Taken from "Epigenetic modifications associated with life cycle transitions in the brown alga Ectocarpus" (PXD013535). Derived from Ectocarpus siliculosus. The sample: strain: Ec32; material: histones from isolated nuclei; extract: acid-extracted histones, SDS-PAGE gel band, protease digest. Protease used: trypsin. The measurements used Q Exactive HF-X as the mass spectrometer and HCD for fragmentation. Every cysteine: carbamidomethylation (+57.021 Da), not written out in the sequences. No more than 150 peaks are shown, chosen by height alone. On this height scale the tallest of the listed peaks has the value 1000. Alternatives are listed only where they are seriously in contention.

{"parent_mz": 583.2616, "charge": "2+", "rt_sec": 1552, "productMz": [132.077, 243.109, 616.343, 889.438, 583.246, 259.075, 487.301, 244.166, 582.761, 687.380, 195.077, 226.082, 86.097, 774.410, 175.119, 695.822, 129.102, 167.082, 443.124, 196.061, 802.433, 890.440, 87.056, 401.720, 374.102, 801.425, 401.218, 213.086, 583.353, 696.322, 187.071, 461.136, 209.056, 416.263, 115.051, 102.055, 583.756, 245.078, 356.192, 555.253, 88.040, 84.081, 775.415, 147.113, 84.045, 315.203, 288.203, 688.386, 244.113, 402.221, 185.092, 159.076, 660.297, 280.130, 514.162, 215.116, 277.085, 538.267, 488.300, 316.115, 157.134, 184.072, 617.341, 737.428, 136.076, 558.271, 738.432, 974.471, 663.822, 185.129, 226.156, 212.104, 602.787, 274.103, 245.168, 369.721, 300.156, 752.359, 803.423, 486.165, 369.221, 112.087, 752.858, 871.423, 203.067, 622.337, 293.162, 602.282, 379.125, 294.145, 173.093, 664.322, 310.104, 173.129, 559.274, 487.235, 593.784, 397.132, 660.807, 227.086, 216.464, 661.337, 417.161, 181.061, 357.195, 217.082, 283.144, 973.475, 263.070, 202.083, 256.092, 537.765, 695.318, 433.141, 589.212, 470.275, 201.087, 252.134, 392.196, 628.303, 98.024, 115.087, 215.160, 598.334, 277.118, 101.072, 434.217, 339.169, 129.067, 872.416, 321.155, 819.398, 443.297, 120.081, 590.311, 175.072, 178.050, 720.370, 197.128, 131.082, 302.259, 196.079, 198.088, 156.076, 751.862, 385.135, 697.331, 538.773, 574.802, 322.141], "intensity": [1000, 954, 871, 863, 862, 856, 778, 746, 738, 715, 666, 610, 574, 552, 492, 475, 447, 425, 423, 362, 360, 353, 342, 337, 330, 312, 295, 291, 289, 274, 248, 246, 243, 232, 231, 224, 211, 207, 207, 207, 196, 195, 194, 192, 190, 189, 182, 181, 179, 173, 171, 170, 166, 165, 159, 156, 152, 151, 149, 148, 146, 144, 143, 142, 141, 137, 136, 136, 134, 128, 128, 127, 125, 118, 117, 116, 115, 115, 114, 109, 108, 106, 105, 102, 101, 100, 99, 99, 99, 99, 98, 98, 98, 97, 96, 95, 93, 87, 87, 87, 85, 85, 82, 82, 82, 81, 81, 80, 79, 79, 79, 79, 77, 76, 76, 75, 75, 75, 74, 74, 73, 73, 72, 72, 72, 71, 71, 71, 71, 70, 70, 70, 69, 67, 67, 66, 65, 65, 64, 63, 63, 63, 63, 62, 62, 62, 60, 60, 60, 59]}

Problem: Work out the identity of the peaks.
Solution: 84.045 is E-H2O immonium, 86.097 is L/I immonium, 88.040 is D immonium, 101.072 is Q immonium, 102.055 is a1, 112.087 is R-NH3 immonium, 175.119 is y1, 213.086 is b2-CH4SO, 256.092 is int. DSA-H2O, 259.075 is b2-H2O, 274.103 is int. DSA, 277.085 is b2, 288.203 is y2, 374.102 is b3-H2O, 416.263 is y3, 461.136 is b4-H2O, 470.275 is y4-NH3, 487.301 is y4, 488.300 is y4 13C, 598.334 is y5-H2O, 616.343 is y5, 617.341 is y5 13C, 687.380 is y6, 688.386 is y6 13C, 774.410 is y7, 775.415 is y7 13C, 871.423 is y8-H2O, 889.438 is y8, 890.440 is y8 13C

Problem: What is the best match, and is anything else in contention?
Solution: EM[Oxidation]DSAEAQIR
Chance of being right: 99%
Next best: -

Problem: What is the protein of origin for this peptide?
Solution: peptidylprolyl isomerase (Esi_0201_0031, D8LI28), residues 128 to 137.

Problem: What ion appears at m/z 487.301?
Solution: The annotation at m/z 487.301 is y4, which stands for the last 4 residues (AQIR), charge 1+.